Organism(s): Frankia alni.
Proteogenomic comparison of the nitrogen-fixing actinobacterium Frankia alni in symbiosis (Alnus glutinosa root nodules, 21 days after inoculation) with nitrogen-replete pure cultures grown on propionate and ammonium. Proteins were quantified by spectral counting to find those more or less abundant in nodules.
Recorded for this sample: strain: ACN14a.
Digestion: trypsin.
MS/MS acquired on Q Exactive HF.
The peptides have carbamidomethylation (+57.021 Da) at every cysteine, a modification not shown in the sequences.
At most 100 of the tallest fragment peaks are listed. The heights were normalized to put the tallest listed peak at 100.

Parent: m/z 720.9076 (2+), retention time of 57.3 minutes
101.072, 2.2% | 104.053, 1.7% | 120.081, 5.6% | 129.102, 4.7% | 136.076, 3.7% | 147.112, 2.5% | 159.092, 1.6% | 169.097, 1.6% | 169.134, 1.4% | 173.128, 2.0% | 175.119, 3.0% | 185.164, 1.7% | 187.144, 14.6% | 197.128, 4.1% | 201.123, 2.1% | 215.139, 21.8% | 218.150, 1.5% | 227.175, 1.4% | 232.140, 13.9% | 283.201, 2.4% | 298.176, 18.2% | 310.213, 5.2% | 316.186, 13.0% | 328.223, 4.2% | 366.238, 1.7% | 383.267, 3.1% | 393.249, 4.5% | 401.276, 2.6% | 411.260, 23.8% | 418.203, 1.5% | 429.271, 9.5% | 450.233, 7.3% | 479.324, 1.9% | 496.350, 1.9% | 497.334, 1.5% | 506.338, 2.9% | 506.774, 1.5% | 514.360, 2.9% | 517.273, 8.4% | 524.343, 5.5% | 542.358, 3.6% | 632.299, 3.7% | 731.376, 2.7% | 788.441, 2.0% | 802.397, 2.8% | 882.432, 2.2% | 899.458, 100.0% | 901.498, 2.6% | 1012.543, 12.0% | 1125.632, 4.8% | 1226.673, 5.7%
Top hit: TLTLLPAVDVADGR
Confidence: 0.99
Alternatives: -
Modifications: none; Calculated mass: 1439.7984 Da; Explained intensity: 84%; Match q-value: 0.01; Protein: 1-(5-phosphoribosyl)-5-[(5-phosphoribosylamino)methylideneamino] imidazole-4-carboxamide isomerase (hisA, Q0RFX1); Location: 5-18; Taxon: Frankia alni; Measured neutral mass: 1439.801 Da; Cleavage: one end was not made by the enzyme; Residues whose order the peaks leave open: T1-L2, A7-V8, A11-D12
Explained peaks: PA internal 169.10, y1 175.12, a2 187.14, b2-H2O 197.13, b2 215.14, LL internal 227.18, y2 232.14, b3-H2O 298.18, LTL-H2O internal 310.21, b3 316.19, LTL internal 328.22, a4 401.28, b4-H2O 411.26, y4 418.20, b4 429.27, y9(2+) 450.23, y10(2+) 506.77, a5 514.36, y5 517.27, b5-H2O 524.34, b5 542.36, y6 632.30, y8 802.40, y9-NH3 882.43, y9 899.46, y10 1012.54, y11 1125.63, y12 1226.67